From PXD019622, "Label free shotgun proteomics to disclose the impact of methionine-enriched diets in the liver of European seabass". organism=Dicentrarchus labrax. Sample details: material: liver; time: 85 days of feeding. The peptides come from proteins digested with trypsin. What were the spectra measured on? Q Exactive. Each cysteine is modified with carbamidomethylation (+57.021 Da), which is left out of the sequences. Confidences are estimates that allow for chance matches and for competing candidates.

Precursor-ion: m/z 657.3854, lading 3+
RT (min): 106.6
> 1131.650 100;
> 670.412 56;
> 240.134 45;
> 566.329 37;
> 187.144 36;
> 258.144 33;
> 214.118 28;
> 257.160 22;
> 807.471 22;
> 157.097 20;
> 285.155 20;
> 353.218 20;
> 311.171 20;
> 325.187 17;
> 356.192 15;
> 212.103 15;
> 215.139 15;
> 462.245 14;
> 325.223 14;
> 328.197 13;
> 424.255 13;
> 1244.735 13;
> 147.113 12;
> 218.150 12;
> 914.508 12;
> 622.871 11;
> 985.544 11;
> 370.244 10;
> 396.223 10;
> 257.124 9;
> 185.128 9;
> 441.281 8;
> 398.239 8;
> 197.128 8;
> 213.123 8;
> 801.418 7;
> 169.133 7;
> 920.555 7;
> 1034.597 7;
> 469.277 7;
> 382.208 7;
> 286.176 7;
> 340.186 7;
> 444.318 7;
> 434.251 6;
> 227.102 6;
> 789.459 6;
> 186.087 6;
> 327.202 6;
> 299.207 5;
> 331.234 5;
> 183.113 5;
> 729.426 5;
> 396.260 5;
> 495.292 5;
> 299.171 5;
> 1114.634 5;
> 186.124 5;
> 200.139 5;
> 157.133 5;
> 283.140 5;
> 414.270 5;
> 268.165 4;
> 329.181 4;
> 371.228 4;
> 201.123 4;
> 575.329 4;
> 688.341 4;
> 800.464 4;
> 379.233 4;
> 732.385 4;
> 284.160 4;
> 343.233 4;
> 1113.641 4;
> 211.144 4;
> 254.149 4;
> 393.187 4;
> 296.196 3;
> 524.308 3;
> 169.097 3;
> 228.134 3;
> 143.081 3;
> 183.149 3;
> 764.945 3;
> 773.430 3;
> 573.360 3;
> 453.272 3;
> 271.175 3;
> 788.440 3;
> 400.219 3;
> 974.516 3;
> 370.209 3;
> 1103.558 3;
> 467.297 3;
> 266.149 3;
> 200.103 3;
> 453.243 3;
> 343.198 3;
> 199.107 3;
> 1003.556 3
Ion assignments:
| m/z | ion |
|---|---|
| 143.08 | int(AA) |
| 147.11 | y1 |
| 157.10 | b2 |
| 157.13 | int(IA-28) |
| 183.15 | int(LP-28) |
| 185.13 | int(IA) |
| 186.09 | int(AGG) |
| 187.14 | int(TI-28) |
| 197.13 | int(TI-18) |
| 199.11 | int(PE-28) |
| 200.10 | int(AAG) |
| 200.14 | y2-18 |
| 201.12 | y2-17 |
| 211.14 | int(LP) |
| 212.10 | int(PN) |
| 214.12 | int(GGV) |
| 215.14 | int(TI) |
| 218.15 | y2 |
| 227.10 | int(PE) |
| 228.13 | int(NI) |
| 240.13 | b3-18 |
| 257.12 | int(AAGG) |
| 258.14 | b3 |
| 268.17 | int(TIA-18) |
| 285.16 | int(AGGV) |
| 286.18 | int(TIA) |
| 325.19 | int(LPN) |
| 327.20 | int(GGVL) |
| 331.23 | y3 |
| 340.19 | int(PEL) |
| 343.23 | a4 |
| 353.22 | b4-18 |
| 371.23 | b4 |
| 424.26 | b5-18 |
| 444.32 | y4 |
| 453.27 | int(PELL) |
| 462.25 | int(PNIH) |
| 495.29 | b6-18 |
| 524.31 | int(PELLA) |
| 566.33 | y10^2+ |
| 573.36 | y5 |
| 622.87 | y11^2+ |
| 670.41 | y6 |
| 688.34 | int(PNIHPE) |
| 729.43 | y14^2+ |
| 764.95 | y15^2+ |
| 789.46 | y7-18 |
| 800.46 | y16^2+ |
| 807.47 | y7 |
| 920.56 | y8 |
| 1034.60 | y9 |
| 1113.64 | y10-18 |
| 1114.63 | y10-17 |
| 1131.65 | y10 |
| 1244.74 | y11 |
Hits: {"GVTIAAGGVLPNIHPELLAK": 0.99}
Modified residues: none
Elemental formula: C90H152N24O25
Theoretical neutral mass: 1969.1360 Da
Precursor mass error: -0.8 ppm
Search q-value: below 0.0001
Organism: Dicentrarchus labrax
Precursor neutral mass: 1969.134 Da
Order taken from the database: G1-V2, G7-V9